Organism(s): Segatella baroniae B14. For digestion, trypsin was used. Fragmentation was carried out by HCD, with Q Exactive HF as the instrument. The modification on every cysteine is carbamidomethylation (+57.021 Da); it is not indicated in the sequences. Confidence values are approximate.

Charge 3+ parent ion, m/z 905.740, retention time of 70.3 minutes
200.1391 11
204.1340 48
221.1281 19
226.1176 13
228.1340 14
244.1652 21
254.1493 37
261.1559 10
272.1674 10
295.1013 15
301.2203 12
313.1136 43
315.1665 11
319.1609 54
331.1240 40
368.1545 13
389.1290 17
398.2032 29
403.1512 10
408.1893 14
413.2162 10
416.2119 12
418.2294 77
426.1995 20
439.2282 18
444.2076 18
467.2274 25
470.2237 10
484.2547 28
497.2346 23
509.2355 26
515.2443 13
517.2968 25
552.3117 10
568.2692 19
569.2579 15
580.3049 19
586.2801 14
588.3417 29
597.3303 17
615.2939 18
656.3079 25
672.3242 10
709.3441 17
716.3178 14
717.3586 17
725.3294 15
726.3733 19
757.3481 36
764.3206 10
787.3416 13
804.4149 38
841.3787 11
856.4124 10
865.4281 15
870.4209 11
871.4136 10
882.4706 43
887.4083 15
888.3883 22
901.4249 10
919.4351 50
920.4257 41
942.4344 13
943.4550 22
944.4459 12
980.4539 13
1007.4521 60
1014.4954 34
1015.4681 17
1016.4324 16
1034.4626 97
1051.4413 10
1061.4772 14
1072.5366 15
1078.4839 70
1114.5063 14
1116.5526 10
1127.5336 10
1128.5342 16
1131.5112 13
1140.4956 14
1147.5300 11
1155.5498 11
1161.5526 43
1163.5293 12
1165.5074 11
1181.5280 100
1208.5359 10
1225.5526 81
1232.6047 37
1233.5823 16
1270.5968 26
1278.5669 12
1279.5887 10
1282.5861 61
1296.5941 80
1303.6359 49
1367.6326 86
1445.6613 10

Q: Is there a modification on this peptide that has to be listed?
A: None.

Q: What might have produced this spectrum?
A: AAGANVLEGVSADDYTFDDSEAVVDGK
Posterior probability: 0.99
Close rivals: none

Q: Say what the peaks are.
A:
204.1340: y2
315.1665: GVSA internal
319.1609: y3
368.1545: b5-NH3
389.1290: SADD internal
418.2294: y4
467.2274: b6-NH3
484.2547: b6
517.2968: y5
580.3049: b7-NH3
588.3417: y6
597.3303: b7
709.3441: b8-NH3
726.3733: b8
804.4149: y8
865.4281: b10-NH3
882.4706: b10
901.4249: y9-H2O
919.4351: y9
1034.4626: y10
1051.4413: y20-NH3++
1155.5498: b13
1163.5293: y11-H2O
1181.5280: y11
1270.5968: b14
1278.5669: y25-NH3++
1282.5861: y12
1445.6613: y13

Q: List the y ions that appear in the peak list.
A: y2, y3, y4, y5, y6, y8, y9, y10, y11, y12 and y13.

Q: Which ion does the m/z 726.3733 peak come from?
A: The annotation at m/z 726.3733 is b8, which stands for the first 8 residues (AAGANVLE), charge 1+.

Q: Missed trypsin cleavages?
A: Missed cleavages: none.